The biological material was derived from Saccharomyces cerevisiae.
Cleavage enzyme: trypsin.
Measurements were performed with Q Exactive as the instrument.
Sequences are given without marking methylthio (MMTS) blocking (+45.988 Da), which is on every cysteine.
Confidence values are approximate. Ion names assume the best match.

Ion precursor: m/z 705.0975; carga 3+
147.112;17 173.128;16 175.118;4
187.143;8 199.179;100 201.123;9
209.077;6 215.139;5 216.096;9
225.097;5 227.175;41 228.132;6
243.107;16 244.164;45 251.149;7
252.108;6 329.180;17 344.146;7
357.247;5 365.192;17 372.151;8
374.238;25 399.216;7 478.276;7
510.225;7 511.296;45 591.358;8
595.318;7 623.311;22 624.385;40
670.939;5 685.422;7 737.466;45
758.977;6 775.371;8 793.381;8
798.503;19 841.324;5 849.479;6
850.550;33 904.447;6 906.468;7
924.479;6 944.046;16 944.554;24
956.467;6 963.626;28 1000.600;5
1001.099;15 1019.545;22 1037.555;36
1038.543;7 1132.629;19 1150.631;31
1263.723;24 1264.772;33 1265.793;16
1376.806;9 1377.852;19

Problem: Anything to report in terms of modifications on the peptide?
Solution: No modification to report.

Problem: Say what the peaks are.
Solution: 147.112 = y(1)+ +K, 374.238 = y(3)+ +NI, 511.296 = y(4)+ +H, 624.385 = y(5)+ +I, 737.466 = y(6)+ +L, 850.550 = y(7)+ +I, 963.626 = y(8)+ +L, 944.046 = y(17)++, 1000.600 = y(18)++ +L, 227.175 = b(2)+ +IL, 849.479 = b(8)+, 1037.555 = b(10)+ +TS, 1150.631 = b(11)+ +I, 1263.723 = b(12)+ +L, 1376.806 = b(13)+ +I, 1019.545 = b(10)-H2O+, 1132.629 = b(11)-H2O+, 199.179 = a(2)+, 173.128 = internal LS-CO, 187.143 = internal LT-CO, 201.123 = internal LS, 215.139 = internal LT, 225.097 = internal SH, 228.132 = internal NI, 251.149 = internal HL, 252.108 = internal HN, 365.192 = internal IHN, 478.276 = internal LIHN, 944.554 = y(17)++ iso1

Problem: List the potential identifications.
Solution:
1. ILGDLSHLTSILILIHNIK (prob. 99%)

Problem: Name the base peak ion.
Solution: The peak at m/z 199.179 is assigned to a(2)+, which represents the first 2 residues (IL), charge 1+, minus CO.

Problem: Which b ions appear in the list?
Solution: b2, b8, b10, b11, b12 and b13.

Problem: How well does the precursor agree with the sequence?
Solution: Theoretical m/z 705.0963; mass error +1.7 ppm.

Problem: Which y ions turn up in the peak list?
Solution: y1, y3, y4, y5, y6, y7, y8, y17 and y18.